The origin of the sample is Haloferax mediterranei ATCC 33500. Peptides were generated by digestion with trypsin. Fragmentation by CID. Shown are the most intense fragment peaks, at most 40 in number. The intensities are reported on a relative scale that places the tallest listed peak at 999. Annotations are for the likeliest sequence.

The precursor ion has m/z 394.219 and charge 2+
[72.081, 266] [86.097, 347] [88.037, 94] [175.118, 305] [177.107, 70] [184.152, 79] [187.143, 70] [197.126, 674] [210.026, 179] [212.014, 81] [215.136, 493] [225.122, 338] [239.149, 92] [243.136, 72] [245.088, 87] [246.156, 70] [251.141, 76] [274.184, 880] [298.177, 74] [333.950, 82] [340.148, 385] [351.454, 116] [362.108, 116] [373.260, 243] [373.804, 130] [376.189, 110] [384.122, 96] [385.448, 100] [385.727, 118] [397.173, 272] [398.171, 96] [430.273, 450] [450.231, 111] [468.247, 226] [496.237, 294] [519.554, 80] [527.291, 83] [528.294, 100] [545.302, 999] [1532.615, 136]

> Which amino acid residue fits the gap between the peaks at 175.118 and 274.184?
The match is valine (V): gap 99.066, residue mass 99.068.

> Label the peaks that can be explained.
175.118: y(1); 274.184: y(2); 373.260: y(3); 430.273: y(4); 545.302: y(5); 243.136: b(2); 527.291: y(5)-H2O; 225.122: b(2)-H2O; 340.148: b(3)-H2O; 397.173: b(4)-H2O; 496.237: b(5)-H2O; 215.136: a(2); 72.081: Imm-V; 86.097: Imm-L/I

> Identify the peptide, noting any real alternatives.
EIDGVVR - confident